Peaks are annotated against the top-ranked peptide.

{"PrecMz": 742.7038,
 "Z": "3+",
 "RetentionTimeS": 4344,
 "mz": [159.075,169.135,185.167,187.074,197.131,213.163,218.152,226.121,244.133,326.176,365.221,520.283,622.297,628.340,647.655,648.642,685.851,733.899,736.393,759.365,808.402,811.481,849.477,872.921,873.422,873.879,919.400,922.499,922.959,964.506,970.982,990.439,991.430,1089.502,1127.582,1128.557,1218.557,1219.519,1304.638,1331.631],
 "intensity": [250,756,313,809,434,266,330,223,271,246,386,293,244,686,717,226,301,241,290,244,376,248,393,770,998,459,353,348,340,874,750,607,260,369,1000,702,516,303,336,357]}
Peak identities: y5 = 622.297 | y6 +H = 759.365 | y7 +C[Carbamidomethyl] = 919.400 | y8 +A = 990.439 | y9 +V = 1089.502 | y10 +E = 1218.557 | y11 +L = 1331.631 | y14 2+ +GNL = 808.402 | y15 2+ +E = 872.921 | y17 2+ +PV = 970.982 | y17 3+ = 647.655 | b2 +GE = 187.074 | int(EVP) = 326.176 | y15 2+ iso1 = 873.422
Proposed peptide: GEVPVEGNLLEVAC[Carbamidomethyl]HC[Carbamidomethyl]SSLR
Chance of being right: 0.99
Could also be: nothing close
Modifications: carbamidomethylation on C14 and carbamidomethylation on C16
Chemical formula: C92H152N28O32S2
Precursor mass error: +14.7 ppm
Bond coverage: 11 of 19
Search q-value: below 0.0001
From protein: Supervillin (SVIL, O95425)
Protein positions: 1888-1907
Protein's organism: Homo sapiens
Neutral mass: 2225.090 Da
Order taken from the database: G1-E2, P4-V5, G7-L9, C16-R20

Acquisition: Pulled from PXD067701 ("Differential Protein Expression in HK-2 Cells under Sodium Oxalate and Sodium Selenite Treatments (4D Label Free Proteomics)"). Sampled organism(s): Homo sapiens. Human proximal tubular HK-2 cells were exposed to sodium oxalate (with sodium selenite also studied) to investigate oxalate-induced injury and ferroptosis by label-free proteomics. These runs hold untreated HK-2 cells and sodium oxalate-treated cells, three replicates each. The sample: strain: HK-2; material: cells. The protein sample was treated with trypsin for digestion. Fragment spectra were generated by HCD and measured on Q Exactive.